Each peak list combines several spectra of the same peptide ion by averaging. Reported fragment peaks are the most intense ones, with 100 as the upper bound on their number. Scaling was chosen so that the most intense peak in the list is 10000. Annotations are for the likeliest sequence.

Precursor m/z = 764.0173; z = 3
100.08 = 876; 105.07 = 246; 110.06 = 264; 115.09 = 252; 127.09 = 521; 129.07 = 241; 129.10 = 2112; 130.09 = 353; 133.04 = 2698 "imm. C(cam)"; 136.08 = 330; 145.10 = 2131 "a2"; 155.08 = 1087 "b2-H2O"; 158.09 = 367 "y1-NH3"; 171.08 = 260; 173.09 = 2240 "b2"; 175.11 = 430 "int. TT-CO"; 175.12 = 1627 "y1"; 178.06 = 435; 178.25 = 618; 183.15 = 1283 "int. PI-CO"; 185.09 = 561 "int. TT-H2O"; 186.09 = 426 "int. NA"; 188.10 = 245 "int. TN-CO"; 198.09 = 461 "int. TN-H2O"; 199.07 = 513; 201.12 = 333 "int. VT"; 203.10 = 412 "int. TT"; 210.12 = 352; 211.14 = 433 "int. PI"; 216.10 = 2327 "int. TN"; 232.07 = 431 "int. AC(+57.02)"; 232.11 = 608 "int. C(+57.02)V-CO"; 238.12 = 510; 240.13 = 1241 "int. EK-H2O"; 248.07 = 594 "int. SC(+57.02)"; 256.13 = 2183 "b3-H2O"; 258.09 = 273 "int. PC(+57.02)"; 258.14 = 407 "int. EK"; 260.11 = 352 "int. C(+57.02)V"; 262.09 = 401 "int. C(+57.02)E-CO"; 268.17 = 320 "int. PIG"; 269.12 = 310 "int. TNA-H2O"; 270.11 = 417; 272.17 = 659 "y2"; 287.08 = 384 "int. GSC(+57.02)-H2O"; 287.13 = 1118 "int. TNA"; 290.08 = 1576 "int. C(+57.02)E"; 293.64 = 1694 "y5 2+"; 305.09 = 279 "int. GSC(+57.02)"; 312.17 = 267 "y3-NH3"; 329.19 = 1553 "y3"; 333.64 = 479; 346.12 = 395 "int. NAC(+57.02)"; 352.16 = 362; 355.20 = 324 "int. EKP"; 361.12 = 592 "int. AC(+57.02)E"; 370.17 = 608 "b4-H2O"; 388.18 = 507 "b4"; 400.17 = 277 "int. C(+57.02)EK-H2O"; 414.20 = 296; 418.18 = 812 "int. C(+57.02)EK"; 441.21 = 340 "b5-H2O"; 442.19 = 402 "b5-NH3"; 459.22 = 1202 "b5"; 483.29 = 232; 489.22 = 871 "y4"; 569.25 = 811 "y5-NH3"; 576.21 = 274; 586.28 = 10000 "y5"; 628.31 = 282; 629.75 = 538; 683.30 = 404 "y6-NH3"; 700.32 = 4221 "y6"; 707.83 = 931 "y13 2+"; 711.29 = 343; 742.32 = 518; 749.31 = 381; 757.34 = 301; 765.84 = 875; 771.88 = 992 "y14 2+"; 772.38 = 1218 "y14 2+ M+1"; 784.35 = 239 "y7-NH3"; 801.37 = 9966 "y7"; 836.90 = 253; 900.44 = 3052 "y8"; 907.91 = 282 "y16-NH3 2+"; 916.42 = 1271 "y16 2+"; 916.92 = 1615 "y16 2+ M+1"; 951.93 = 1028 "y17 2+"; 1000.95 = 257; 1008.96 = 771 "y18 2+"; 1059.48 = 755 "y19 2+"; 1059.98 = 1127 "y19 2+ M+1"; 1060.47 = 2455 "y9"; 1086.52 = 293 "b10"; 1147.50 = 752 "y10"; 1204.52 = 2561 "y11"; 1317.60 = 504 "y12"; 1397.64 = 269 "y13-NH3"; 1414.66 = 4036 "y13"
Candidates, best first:
- ATTNAC(+57.02)EKPIGSC(+57.02)VTNPC(+57.02)GPR | 99%
PTMs: carbamidomethylation on C6, carbamidomethylation on C13 and carbamidomethylation on C18; Calculated mass: 2289.0300 Da; Intensity explained: 86%; Cleavages seen: 18 of 20; Source protein: Keratin, type I cuticular Ha3-II (KRT33B, Q14525); Stretches of unproven order: A1-T2, C6-E7

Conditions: Material from Homo sapiens was analysed. The spectra were recorded with HCD fragmentation.